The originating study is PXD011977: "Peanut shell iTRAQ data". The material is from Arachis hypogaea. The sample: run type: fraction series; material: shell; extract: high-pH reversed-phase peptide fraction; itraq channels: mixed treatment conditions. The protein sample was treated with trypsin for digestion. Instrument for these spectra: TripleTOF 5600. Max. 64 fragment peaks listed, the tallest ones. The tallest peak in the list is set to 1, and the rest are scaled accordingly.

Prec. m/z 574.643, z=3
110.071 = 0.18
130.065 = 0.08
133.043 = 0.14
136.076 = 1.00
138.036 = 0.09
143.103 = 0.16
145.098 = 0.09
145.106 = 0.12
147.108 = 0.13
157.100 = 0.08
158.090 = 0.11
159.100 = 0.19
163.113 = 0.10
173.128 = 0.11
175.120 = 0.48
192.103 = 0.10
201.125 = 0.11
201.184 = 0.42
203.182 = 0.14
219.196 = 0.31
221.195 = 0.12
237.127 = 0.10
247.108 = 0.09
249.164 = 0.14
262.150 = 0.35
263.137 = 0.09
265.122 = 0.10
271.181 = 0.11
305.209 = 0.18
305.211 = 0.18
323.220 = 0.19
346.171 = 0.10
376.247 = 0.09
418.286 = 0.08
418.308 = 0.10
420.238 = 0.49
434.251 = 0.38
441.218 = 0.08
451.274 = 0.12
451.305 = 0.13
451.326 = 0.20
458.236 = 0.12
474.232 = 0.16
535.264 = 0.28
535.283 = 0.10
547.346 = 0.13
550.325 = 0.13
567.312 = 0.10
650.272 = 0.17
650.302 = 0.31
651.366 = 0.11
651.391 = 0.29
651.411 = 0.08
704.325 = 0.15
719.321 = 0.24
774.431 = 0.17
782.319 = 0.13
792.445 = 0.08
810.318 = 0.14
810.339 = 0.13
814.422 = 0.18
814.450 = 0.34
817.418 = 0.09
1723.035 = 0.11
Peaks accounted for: y1-NH3 (158.090); y1 (175.120); y2 (262.150); b1 (434.251); y4 (474.232); b2 (547.346); y6 (704.325); b5-H2O (774.431); b5 (792.445); y7 (817.418)
Leading candidate: [iTRAQ8plex]-ELSGTLLTEPDSR (99%)
Chemical formula: C66[13C]7H124N19[15N]O27
Explained intensity: 19%
Cleavages seen: 8 of 12